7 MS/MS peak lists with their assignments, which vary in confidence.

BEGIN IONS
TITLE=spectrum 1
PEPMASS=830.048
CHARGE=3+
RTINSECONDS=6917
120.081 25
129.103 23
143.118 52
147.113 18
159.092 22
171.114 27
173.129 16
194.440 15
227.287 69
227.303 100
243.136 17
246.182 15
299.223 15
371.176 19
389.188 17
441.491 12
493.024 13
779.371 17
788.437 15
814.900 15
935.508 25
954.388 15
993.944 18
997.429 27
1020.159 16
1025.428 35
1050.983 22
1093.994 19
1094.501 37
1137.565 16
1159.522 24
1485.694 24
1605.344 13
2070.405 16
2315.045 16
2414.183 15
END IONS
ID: GLMSIEDDAAPTQSDFIENWVK with a sodium ion in place of a proton (+21.982 Da) (unlocalised)
Assignment confidence: high, 90%
Fragment annotation: 143.118 = a(2); 1094.501 = y(19)++ iso1; 1025.428 = b(10); 997.429 = a(10); 171.114 = b(2); 120.081 = immonium F; 935.508 = y(7); 1159.522 = y(20)++; 129.103 = y(1)-H2O; 159.092 = immonium W; 371.176 = b(4)-H2O; 1093.994 = y(19)++; 993.944 = y(17)++; 147.113 = y(1); 243.136 = internal IE; 389.188 = b(4); 1137.565 = y(9); 954.388 = b(9); 246.182 = y(2); 788.437 = y(6)

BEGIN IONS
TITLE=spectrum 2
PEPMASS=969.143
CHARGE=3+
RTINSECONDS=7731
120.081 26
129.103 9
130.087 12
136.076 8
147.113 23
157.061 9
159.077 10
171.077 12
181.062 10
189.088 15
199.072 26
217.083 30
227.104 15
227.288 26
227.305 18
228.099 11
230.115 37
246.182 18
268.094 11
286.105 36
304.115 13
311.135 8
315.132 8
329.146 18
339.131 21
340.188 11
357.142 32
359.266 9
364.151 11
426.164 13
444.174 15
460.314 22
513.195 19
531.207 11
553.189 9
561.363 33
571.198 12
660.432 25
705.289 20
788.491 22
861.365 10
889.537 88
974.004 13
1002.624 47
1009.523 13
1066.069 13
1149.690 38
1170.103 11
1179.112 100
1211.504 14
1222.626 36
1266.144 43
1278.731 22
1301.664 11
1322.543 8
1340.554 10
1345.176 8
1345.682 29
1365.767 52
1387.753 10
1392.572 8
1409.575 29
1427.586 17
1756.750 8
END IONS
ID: ESSASSPELATEESISEFLTQVTTLVK, carrying a sodium ion in place of a proton (+21.982 Da) at an undetermined site
Assignment confidence: high, 90%
Fragment annotation: 1179.112 = y(21)++; 889.537 = y(8); 1365.767 = y(12); 1002.624 = y(9); 1266.144 = y(23)++; 1149.690 = y(10); 230.115 = internal TQ; 1222.626 = y(22)++; 286.105 = b(3)-H2O; 561.363 = y(5); 357.142 = b(4)-H2O; 217.083 = b(2); 1409.575 = b(14)-H2O; 120.081 = immonium F; 199.072 = b(2)-H2O; 660.432 = y(6); 147.113 = y(1); 788.491 = y(7); 460.314 = y(4); 1278.731 = y(11); 246.182 = y(2); 1427.586 = b(14); 227.104 = internal PE; 444.174 = b(5)-H2O; 189.088 = a(2); 1211.504 = b(12); 974.004 = y(17)++; 1009.523 = y(18)++; 304.115 = b(3); 1066.069 = y(19)++; 130.087 = y(1)-NH3; 340.188 = internal PEL; 1301.664 = y(24)++; 364.151 = internal SEF; 1170.103 = y(21)-H2O++; 531.207 = b(6)-H2O; 1340.554 = b(13); 159.077 = internal SA; 359.266 = y(3); 129.103 = y(1)-H2O; 1345.176 = y(25)++; 1756.750 = b(17); 1322.543 = b(13)-H2O

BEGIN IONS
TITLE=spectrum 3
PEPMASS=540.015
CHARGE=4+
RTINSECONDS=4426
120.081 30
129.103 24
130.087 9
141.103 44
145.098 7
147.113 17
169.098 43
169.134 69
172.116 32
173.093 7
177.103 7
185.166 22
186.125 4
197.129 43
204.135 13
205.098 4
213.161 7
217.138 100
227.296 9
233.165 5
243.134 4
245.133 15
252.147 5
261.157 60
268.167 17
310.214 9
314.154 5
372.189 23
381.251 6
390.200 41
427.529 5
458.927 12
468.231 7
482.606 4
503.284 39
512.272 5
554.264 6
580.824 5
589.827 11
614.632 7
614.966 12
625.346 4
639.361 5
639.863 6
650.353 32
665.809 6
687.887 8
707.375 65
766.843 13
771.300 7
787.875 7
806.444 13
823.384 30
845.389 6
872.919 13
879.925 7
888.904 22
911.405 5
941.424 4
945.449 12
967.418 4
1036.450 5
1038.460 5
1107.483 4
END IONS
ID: FLEIFREDSYPTEFAYK at M+2
Assignment confidence: low, 40%
Fragment annotation: 261.157 = b(2); 390.200 = b(3); 503.284 = b(4); 650.353 = b(5); 120.081 = immonium F; 129.103 = y(1)-H2O; 372.189 = b(3)-H2O; 147.113 = y(1); 806.444 = b(6); 130.087 = y(1)-NH3; 233.165 = a(2)

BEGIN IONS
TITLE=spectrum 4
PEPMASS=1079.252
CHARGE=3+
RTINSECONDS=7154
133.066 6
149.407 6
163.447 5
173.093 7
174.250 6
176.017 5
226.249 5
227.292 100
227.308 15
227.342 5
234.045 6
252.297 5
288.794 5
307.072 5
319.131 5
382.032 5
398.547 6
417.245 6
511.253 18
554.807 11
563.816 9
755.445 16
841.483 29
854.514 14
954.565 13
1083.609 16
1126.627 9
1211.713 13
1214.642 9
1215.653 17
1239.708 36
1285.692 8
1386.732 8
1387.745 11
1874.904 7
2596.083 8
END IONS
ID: RGTEVVLVANSLPALNDVTAMELPDIVAGAAK at M+1
Assignment confidence: high, 90%
Fragment annotation: 1239.708 = b(12); 841.483 = y(9); 511.253 = internal PALND; 1215.653 = y(12) iso1; 755.445 = b(7); 1083.609 = y(11); 854.514 = b(8); 954.565 = y(10); 1211.713 = a(12); 1387.745 = y(28)-NH3++; 554.807 = b(11)-H2O++; 1214.642 = y(12); 563.816 = b(11)++; 1126.627 = b(11); 1386.732 = y(14); 1285.692 = y(13); 173.093 = internal TA; 417.245 = y(5)

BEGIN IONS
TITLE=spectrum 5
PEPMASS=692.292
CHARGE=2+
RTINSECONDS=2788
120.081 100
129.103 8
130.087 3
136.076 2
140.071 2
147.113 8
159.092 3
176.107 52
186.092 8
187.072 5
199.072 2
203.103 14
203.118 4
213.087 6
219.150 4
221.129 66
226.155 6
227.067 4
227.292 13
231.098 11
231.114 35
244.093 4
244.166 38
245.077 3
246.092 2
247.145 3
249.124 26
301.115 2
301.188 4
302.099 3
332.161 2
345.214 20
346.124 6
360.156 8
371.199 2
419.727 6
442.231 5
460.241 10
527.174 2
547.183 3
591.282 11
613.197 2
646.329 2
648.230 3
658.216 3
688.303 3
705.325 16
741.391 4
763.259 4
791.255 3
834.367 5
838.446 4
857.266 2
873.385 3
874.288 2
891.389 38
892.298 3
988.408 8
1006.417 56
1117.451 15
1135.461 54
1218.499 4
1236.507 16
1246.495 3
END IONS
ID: FTEDGENMDTPK
Assignment confidence: very high, 99%
Fragment annotation: 120.081 = immonium F; 221.129 = a(2); 1006.417 = y(9); 1135.461 = y(10); 891.389 = y(8); 244.166 = y(2); 231.114 = b(2)-H2O; 249.124 = b(2); 345.214 = y(3); 705.325 = y(6); 1236.507 = y(11); 1117.451 = y(10)-H2O; 203.103 = internal TE-CO; 231.098 = internal TE; 591.282 = y(5); 460.241 = y(4); 129.103 = y(1)-H2O; 147.113 = y(1); 988.408 = y(9)-H2O; 360.156 = b(3)-H2O; 346.124 = internal TED; 226.155 = y(2)-H2O; 213.087 = internal TE-H2O; 834.367 = y(7); 187.072 = internal GE; 442.231 = y(4)-H2O; 227.067 = internal ED-H2O; 244.093 = internal EN; 1218.499 = y(11)-H2O; 873.385 = y(8)-H2O; 130.087 = y(1)-NH3; 245.077 = internal ED; 688.303 = y(6)-NH3; 302.099 = internal EDG; 246.092 = internal NM; 301.115 = internal GEN

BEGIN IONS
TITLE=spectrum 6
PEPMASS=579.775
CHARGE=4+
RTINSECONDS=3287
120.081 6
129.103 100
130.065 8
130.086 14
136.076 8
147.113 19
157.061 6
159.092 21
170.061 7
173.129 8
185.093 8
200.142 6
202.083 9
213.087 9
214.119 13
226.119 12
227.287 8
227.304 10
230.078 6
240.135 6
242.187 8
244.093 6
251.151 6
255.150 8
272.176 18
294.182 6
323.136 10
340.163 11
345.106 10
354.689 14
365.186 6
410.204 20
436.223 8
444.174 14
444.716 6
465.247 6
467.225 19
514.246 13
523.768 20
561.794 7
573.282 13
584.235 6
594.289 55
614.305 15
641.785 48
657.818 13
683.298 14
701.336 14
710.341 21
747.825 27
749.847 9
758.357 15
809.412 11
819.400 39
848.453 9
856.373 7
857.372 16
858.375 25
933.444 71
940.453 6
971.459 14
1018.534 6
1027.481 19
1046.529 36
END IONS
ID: VNDDVGTVNSSSLSMVHHASMK at M+1
Assignment confidence: very high, 99%
Fragment annotation: 129.103 = y(1)-H2O; 710.341 = y(6); 147.113 = y(1); 1027.481 = y(9); 758.357 = y(14)++; 614.305 = y(11)++; 444.174 = b(4); 701.336 = y(13)++; 683.298 = b(7)-H2O; 130.086 = y(1)-NH3; 214.119 = b(2); 514.246 = y(9)++; 573.282 = y(5); 657.818 = y(12)++; 809.412 = y(7); 345.106 = internal NDD; 749.847 = y(14)-NH3++; 436.223 = y(4); 365.186 = y(3); 940.453 = y(8)

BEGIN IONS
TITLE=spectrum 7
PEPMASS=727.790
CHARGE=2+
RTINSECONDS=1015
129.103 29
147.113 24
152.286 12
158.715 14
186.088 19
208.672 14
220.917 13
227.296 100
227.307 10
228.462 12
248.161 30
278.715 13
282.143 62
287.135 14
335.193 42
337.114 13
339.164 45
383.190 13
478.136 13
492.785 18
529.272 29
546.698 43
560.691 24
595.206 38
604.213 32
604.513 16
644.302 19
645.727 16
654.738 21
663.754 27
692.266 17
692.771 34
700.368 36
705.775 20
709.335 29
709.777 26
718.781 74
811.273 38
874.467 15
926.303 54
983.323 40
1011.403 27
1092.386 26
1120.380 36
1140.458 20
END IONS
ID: AGGEEETDDGHSTK and a sodium ion in place of a proton (+21.982 Da), position not fixed by the fragments
Assignment confidence: high, 90%
Fragment annotation: 718.781 = p-H2O++; 926.303 = b(9); 335.193 = y(3); 983.323 = b(10); 595.206 = b(6); 811.273 = b(8); 1120.380 = b(11); 604.213 = b(12)++; 248.161 = y(2); 529.272 = y(5); 129.103 = y(1)-H2O; 663.754 = y(12)++; 1011.403 = y(9); 1092.386 = a(11); 147.113 = y(1); 560.691 = b(11)++; 654.738 = b(13)++; 1140.458 = y(10); 644.302 = y(6); 186.088 = b(3); 692.266 = y(13)++; 645.727 = b(13)-H2O++

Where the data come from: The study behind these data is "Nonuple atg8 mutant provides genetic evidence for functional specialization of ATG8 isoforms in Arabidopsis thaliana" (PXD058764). Sample organism: Arabidopsis thaliana. Seedlings in ½ MS or nitrogen-free ½ MS overnight, 50 µM biotin 1 h; streptavidin pull-down, on-bead trypsin digestion; nanoLC C18 120 min gradient, Orbitrap Exploris 480 DDA with FAIMS (CV −45/−60/−75 V). The protease used was trypsin. Tandem mass spectra were obtained on Orbitrap Exploris 480 by means of HCD fragmentation.